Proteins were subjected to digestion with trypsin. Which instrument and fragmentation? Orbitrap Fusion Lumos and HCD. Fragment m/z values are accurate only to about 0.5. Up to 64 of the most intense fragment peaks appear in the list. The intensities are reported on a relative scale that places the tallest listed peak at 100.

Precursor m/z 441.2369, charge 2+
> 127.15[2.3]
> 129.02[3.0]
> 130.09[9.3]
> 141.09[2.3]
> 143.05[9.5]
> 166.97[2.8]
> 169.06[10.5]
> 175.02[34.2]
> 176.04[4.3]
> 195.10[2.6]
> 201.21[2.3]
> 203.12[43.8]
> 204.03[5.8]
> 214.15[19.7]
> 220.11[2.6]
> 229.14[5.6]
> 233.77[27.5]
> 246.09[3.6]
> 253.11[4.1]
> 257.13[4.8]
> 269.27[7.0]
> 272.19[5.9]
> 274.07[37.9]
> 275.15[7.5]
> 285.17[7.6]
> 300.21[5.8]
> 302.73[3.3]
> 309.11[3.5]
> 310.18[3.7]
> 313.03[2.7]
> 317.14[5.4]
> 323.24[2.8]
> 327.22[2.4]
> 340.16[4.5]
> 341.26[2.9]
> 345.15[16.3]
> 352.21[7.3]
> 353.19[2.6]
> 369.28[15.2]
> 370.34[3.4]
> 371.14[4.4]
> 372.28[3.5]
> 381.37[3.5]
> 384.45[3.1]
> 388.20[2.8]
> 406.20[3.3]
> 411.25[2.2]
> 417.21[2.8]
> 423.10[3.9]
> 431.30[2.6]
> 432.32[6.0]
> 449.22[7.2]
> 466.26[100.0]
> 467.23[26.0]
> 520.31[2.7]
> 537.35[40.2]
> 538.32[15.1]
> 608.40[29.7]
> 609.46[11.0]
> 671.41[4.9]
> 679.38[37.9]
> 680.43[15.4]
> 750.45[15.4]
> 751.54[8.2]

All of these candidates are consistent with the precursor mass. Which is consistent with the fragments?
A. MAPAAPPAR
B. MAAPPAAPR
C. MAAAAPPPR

Option C, MAAAAPPPR. For the b and y ions, the match counts are 8 for A, 9 for B and 14 for C.

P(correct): 99%
Annotation:
272.19	y2
369.28	y3
466.26	y4
233.77	y4++
537.35	y5
608.40	y6
679.38	y7
750.45	y8
203.12	b2
274.07	b3
345.15	b4
352.21	y3-NH3
449.22	y4-NH3
520.31	y5-NH3
327.22	b4-H2O
246.09	a3
317.14	a4
388.20	a5
175.02	a2 or y1
370.34	y3 M+1
467.23	y4 M+1
538.32	y5 M+1
609.46	y6 M+1
680.43	y7 M+1
751.54	y8 M+1